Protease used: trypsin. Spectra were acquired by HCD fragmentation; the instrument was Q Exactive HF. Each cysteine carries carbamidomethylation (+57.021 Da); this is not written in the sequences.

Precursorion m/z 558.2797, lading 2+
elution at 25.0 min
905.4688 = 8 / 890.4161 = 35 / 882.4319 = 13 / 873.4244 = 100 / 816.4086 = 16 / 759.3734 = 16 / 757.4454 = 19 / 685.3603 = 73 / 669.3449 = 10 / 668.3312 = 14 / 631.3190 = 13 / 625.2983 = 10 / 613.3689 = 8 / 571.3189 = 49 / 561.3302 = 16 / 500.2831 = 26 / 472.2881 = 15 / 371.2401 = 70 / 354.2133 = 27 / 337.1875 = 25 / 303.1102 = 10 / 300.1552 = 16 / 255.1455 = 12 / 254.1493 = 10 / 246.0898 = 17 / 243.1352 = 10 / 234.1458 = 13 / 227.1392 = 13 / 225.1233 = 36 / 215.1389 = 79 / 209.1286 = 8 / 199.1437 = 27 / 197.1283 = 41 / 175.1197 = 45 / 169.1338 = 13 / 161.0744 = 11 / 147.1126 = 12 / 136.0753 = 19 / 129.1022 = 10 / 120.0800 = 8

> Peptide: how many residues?
Peptide length = 10 residues.

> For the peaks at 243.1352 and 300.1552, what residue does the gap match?
Observed 57.0200, residue mass 57.0215, matched to glycine (G).

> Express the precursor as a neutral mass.
1114.545 Da. Working: subtract the proton mass 1.00728 from the m/z, then multiply by 2.

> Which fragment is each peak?
y1 175.1197
y3 371.2401
y4 500.2831
y5 571.3189
y6 685.3603
y7 816.4086
y8 873.4244
b2 243.1352
b3 300.1552
y3-17 354.2133
y6-17 668.3312
b2-18 225.1233
a2 215.1389
int. PV-28 169.1338
int. PV 197.1283
int. MN 246.0898
int. GMN 303.1102

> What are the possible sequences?
* ELGMNAEPVR (99%)

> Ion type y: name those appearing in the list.
y1, y3, y4, y5, y6, y7 and y8.

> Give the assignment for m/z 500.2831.
The peak at m/z 500.2831 is the ion y4, which here means the last 4 residues (EPVR), charge 1+.